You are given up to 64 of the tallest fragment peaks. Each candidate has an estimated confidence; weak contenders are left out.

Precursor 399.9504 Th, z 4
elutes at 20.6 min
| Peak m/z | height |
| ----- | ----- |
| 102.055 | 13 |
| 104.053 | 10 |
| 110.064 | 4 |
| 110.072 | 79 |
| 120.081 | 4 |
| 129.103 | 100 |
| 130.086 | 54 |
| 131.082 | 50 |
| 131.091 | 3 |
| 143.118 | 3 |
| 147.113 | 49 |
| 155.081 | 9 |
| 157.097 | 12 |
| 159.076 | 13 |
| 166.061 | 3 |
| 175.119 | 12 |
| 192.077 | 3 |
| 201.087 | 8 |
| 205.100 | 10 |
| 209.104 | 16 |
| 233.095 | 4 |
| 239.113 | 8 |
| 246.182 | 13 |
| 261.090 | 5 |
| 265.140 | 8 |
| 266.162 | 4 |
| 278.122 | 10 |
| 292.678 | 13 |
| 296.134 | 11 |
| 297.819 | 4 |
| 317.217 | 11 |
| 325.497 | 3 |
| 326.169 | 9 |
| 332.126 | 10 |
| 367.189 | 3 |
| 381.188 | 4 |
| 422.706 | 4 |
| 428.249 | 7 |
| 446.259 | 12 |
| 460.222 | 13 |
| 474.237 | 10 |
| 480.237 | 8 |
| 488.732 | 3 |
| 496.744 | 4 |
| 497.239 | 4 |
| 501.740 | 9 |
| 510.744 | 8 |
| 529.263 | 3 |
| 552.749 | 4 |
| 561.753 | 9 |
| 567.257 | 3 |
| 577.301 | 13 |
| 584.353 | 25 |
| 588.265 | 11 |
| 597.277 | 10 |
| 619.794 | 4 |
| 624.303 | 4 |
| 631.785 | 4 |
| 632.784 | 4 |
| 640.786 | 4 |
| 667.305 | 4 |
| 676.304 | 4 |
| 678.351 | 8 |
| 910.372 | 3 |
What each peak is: y1-H2O 129.103, immonium H 110.072, y1-NH3 130.086, a2 131.082, y1 147.113, internal-AH 209.104, y2 246.182, b2 159.076, immonium E 102.055, b8(2+) 460.222, y5 577.301, y4 446.259, b3 296.134, y3 317.217, immonium M 104.053, internal-MEA 332.126, internal-TM-CO 205.100, b3-H2O 278.122, b9-H2O(2+) 501.740, y11(4+) 326.169, internal-EA 201.087, internal-TH 239.113, y6 678.351, b9(2+) 510.744, y12(3+) 480.237, y4-H2O 428.249, internal-ME 261.090, internal-HK 266.162, b12-H2O(2+) 667.305, b11-H2O(2+) 631.785, b11(2+) 640.786, internal-TM 233.095, b12(2+) 676.304, y1-NH3 13C 131.091, b10-H2O(2+) 567.257
Proposed peptide: SAHKQETHTMEAVK (0.99)
Modifications: none
Elemental formula: C66H109N21O23S
Monoisotopic mass: 1595.7726 Da
Share of listed intensity explained: 76%
Cleavages seen: 8 of 13
From protein: Phenylalanine--tRNA ligase, mitochondrial (FARS2, O95363)
Species: Homo sapiens
Measured neutral mass: 1595.772 Da
Residues whose order the peaks leave open: S1-A2, K4-H8

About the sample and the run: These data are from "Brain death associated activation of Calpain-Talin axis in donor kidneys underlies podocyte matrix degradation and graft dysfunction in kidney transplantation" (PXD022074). Species sampled: Homo sapiens. The study asks whether proteolytic degradation of podocyte cytoskeletal proteins in kidneys donated after brain death relates to post-transplant graft dysfunction. Pooled donor kidney biopsies from suboptimal and good outcome groups were separated by SDS-PAGE, and gel lanes were cut into slices for protein topography and migration analysis (PROTOMAP). Each pool was run in two aliquot lanes. The sample: run type: fraction series; material: kidney cortex biopsy, pooled; fraction: gel slice 14. Peptides were produced with trypsin as the protease. Instrument: Q Exactive HF.